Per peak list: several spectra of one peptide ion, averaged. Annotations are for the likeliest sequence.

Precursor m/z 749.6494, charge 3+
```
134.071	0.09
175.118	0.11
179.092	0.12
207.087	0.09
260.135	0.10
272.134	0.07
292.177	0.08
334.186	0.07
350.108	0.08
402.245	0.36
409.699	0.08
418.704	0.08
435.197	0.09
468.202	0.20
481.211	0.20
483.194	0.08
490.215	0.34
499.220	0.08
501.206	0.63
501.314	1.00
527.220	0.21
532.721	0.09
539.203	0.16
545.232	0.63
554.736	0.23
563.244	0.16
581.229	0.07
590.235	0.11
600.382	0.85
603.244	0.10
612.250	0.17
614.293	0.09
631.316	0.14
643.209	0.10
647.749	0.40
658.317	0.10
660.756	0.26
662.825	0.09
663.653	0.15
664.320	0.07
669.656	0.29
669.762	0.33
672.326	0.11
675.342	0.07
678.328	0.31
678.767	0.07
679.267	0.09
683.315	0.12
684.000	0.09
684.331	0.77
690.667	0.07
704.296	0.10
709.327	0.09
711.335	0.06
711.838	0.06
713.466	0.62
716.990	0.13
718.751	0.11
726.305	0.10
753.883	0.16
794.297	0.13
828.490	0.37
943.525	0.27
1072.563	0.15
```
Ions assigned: 175.12 = y1 +R; 402.25 = y3 +IN; 501.31 = y4 +V; 600.38 = y5 +V; 713.47 = y6 +L; 828.49 = y7 +D; 943.53 = y8 +D; 1072.56 = y9 +E; 662.83 = y11++ +HD; 260.14 = b1 +(+144.10)-D; 643.21 = b4 +TS(+79.97)D; 272.13 = y2-NH3; 753.88 = y13-H3PO4++; 545.23 = b4-H3PO4; 658.32 = b5-H3PO4; 539.20 = b8-H3PO4++; 718.75 = b11-H3PO4++; 716.99 = precursor-H3PO4+++
Candidate: (+144.10)-DTS(+79.97)DIS(+79.97)HDEDDLVVINR - 0.55; or (+144.10)-DT(+79.97)SDIS(+79.97)HDEDDLVVINR - 0.45
The fragments leave the site open.

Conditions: The sample analysed here came from Plasmodium falciparum. Fragmentation mode: HCD.